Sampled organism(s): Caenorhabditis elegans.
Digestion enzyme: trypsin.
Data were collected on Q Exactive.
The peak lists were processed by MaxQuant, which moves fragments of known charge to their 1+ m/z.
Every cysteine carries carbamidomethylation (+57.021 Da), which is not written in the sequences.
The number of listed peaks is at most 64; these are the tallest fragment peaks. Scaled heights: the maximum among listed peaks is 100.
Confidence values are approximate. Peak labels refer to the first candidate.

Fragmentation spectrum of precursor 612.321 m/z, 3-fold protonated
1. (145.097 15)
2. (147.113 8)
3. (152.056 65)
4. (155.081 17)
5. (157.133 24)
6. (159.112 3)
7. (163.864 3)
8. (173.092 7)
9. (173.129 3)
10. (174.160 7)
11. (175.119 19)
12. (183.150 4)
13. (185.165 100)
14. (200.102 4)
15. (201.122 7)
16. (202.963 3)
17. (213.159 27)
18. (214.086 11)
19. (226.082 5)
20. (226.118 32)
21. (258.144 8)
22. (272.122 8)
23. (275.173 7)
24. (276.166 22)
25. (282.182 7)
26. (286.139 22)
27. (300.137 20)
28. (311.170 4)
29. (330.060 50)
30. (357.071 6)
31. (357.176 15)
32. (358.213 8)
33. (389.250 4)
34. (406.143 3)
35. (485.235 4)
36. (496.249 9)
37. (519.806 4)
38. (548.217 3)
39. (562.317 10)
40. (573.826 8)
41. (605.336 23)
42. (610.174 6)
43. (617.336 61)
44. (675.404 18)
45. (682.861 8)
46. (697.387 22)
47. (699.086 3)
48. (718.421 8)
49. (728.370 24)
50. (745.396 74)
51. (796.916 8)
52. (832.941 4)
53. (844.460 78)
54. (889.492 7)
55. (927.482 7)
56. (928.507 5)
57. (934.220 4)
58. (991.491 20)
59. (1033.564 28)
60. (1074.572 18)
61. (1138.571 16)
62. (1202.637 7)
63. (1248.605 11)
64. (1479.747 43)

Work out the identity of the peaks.
185.165 = a2; 844.460 = b8; 745.396 = y6; 617.336 = y5; 213.159 = b2; 728.370 = y6-NH3; 697.387 = b7; 286.139 = int. GDL; 276.166 = y2; 991.491 = b9; 175.119 = y1; 1074.572 = y9-CH4SO; 1138.571 = y9; 357.176 = int. GDLA; 1248.605 = y10-H2O; 496.249 = y8²⁺; 272.122 = int. VGD; 389.250 = y3; 200.102 = int. AQ

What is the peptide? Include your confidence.
1) IVGDLAQFM(ox)VQNNLTR (confidence 99%)

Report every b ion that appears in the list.
b2, b7, b8 and b9.